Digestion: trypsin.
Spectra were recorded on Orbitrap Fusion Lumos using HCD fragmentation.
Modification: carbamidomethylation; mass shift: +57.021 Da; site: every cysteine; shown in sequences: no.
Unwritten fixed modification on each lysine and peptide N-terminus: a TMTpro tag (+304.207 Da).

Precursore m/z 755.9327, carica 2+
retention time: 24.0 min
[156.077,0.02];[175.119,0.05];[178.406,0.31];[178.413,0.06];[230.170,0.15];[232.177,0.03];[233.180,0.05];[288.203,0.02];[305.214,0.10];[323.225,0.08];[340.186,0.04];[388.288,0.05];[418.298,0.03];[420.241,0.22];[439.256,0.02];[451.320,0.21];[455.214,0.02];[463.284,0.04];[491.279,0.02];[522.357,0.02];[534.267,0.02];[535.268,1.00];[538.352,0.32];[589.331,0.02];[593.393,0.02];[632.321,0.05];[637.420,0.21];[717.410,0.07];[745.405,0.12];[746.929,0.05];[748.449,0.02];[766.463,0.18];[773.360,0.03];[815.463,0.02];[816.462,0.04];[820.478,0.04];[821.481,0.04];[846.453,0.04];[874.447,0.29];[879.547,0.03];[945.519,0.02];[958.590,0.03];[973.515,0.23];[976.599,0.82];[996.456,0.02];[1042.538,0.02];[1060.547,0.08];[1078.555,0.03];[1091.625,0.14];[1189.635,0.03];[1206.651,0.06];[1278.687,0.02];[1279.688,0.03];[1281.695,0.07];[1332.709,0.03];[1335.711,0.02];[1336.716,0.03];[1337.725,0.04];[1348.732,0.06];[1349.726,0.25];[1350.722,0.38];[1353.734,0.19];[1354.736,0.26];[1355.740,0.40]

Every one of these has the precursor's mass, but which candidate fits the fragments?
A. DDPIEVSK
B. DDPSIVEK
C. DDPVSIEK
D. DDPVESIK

Result: A, DDPIEVSK.

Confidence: 0.99
Fragment assignments: 535.268 is b2 | 976.599 is y6 | 538.352 is y2 | 874.447 is b5 | 973.515 is b6 | 420.241 is b1 | 637.420 is y3 | 451.320 is y1 | 766.463 is y4 | 1091.625 is y7 | 745.405 is b4 | 305.214 is tag ion | 1060.547 is b7 | 717.410 is a4 | 632.321 is b3 | 746.929 is precursor-18^2+ | 846.453 is a5 | 340.186 is int. PIE | 879.547 is y5 | 958.590 is y6-18 | 748.449 is y4-18 | 945.519 is a6 | 455.214 is int. DPIE | 1042.538 is b7-18 | 439.256 is int. PIEV